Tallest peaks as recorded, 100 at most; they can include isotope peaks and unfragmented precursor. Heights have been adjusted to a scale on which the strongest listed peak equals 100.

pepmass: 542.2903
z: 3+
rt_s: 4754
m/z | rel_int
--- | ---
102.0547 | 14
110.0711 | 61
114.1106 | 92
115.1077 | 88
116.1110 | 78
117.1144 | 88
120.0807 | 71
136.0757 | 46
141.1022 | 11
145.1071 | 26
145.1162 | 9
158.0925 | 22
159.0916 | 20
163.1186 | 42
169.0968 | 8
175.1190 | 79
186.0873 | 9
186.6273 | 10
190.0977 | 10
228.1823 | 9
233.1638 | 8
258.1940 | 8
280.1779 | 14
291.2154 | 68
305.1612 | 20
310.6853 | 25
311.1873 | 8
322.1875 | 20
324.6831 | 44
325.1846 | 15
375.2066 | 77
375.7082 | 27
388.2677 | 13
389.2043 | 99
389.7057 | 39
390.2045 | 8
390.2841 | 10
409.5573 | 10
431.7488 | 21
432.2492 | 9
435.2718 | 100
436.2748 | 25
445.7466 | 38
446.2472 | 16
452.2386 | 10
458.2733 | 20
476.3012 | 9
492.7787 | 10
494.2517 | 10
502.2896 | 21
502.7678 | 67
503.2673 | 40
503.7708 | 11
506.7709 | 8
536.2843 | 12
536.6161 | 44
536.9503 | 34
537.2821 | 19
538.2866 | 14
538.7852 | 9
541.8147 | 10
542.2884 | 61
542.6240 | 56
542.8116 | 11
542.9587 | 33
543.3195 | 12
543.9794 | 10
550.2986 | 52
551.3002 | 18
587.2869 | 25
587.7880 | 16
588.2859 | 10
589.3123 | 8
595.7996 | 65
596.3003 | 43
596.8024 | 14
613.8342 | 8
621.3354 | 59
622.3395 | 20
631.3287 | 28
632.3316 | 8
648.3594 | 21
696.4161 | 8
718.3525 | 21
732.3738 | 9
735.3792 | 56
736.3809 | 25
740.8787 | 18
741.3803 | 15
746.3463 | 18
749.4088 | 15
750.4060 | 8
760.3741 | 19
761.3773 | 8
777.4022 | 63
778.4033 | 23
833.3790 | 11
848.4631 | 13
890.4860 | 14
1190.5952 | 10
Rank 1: (itraq4)-ARFEELNADLFR - confident, 99%
Mods: an iTRAQ 4-plex tag on the N-terminus | Molecular formula: C70[13C]3H113N20[15N]O21 | Calculated mass: 1623.8491 Da | Precursor mass error: -0.0 ppm | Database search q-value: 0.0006 | Order not shown by the fragments: A1-R2, F3-E4
Assigned peaks:
102.05  imm E
114.11  reporter
115.11  reporter
116.11  reporter
117.11  reporter
120.08  imm F
158.09  y1-NH3
175.12  y1
186.09  NA internal
186.63  b2^2
305.16  y2-NH3
322.19  y2
324.68  b4^2
325.18  b4^2 13C
389.20  b5^2
389.71  b5^2 13C
390.20  b5^2 13C2
435.27  y3
436.27  y3 13C
445.75  b6^2
446.25  b6^2 13C
494.25  b7-NH3^2
502.29  b3-NH3
502.77  b7^2
503.27  b7^2 13C
503.77  b7^2 13C2
536.28  parent-H2O^3
536.62  parent-NH3^3
536.95  parent-NH3^3 13C
537.28  parent-NH3^3 13C2
542.29  parent^3
542.62  parent^3 13C
542.96  parent^3 13C2
550.30  y4
551.30  y4 13C
587.29  b9-NH3^2
587.79  b9-NH3^2 13C
588.29  b9-NH3^2 13C2
595.80  b9^2
596.30  b9^2 13C
596.80  b9^2 13C2
621.34  y5
622.34  y5 13C
631.33  b4-NH3
632.33  b4-NH3 13C
648.36  b4
718.35  y6-NH3
735.38  y6
736.38  y6 13C
749.41  a5
750.41  a5 13C
760.37  b5-NH3
761.38  b5-NH3 13C
777.40  b5
778.40  b5 13C
848.46  y7
890.49  b6
1190.60  b9

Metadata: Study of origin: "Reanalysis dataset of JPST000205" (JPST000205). In terms of species, the sample is from Homo sapiens. Quantitative proteomics comparing a metastatic clone of the colorectal cancer cell line HCT116 with its non-metastatic parent clone. Samples were iTRAQ 4-plex labelled (metastatic: 116/117. Sample details: strain: HCT116; material: cells; health: colorectal cancer; itraq mix: metastatic clone (116, 117) vs non-metastatic parent clone (114, 115). Peptides were produced with trypsin as the protease. Source instrument: LTQ Orbitrap Velos.